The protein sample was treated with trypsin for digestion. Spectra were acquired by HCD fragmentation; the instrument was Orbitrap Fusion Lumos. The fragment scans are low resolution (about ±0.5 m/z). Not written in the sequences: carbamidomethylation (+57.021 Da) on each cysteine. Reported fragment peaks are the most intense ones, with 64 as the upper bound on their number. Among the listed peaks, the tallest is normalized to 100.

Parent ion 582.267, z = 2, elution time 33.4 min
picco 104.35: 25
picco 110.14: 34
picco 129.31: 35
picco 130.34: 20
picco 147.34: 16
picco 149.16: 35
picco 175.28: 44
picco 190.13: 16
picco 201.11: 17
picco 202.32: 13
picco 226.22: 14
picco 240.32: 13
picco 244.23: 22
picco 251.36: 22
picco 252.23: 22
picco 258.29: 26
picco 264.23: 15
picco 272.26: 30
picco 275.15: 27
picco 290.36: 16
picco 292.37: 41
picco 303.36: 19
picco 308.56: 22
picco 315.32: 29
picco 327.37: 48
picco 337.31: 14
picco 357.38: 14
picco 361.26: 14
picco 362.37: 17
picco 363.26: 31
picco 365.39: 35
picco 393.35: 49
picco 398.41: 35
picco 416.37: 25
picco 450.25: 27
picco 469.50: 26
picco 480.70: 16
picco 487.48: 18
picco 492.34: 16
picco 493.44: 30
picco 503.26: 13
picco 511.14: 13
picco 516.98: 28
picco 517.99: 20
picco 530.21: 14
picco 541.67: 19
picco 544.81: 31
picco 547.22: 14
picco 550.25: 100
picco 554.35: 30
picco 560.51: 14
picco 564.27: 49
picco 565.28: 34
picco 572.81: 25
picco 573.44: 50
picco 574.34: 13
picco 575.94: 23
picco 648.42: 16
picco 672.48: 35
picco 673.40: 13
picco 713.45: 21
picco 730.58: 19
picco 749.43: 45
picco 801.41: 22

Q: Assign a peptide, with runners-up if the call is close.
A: MCAEQQLQR
Assignment confidence: 0.99
Other contenders: none

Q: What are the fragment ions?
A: y1 (175.28) | a2 (264.23) | y2 (303.36) | b3 (363.26) | y3-H2O (398.41) | y3 (416.37) | b4 (492.34) | y8²⁺ (516.98) | p-H2O²⁺ (573.44) | y5 (672.48) | y5 13C (673.40) | y6 (801.41)

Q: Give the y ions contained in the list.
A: y1, y2, y3, y5, y6 and y8.

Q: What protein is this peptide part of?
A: TRAF3-interacting JNK-activating modulator (Traf3ip3, Q8C0G2), residues 296 to 304.